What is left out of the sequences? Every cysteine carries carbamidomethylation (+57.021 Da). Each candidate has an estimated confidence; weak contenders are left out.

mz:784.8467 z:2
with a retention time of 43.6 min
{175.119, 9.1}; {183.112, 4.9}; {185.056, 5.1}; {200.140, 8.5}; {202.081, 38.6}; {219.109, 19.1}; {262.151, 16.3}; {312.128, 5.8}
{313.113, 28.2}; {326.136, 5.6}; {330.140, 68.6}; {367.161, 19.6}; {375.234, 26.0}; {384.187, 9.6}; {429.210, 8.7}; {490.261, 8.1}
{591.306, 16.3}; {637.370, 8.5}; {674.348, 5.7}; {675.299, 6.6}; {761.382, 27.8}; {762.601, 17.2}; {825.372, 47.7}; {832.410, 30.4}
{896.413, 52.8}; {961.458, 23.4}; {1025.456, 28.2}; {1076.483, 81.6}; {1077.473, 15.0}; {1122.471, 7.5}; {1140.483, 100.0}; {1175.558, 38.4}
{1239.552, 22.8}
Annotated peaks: 175.119 (y1), 185.056 (b2-NH3), 202.081 (b2), 262.151 (y2), 312.128 (b3-H2O), 313.113 (b3-NH3), 330.140 (b3), 375.234 (y3), 429.210 (b4), 490.261 (y4), 591.306 (y5), 674.348 (y6-CH4SO), 675.299 (y12-H2O^2+), 761.382 (y7-CH4SO), 825.372 (y7), 832.410 (y8-CH4SO), 896.413 (y8), 961.458 (y9-CH4SO), 1025.456 (y9), 1076.483 (y10-CH4SO), 1122.471 (y10-H2O), 1140.483 (y10), 1175.558 (y11-CH4SO), 1239.552 (y11)
Matches: {"SNQVDEASM[Oxidation]TDLSR": 0.99}
PTMs: oxidation on M9
Theoretical neutral mass: 1567.6784 Da
Matched intensity: 87%
Protein match: non-specific serine/threonine protein kinase (CHLRE_05g232750v5, Q6UPR2)
Position in protein: 482-495
Organism: Chlamydomonas reinhardtii

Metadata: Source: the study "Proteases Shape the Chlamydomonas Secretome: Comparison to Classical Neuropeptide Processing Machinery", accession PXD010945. Species: Chlamydomonas reinhardtii. Peptides were produced with trypsin as the protease. The experiment used Orbitrap Fusion as its mass spectrometer.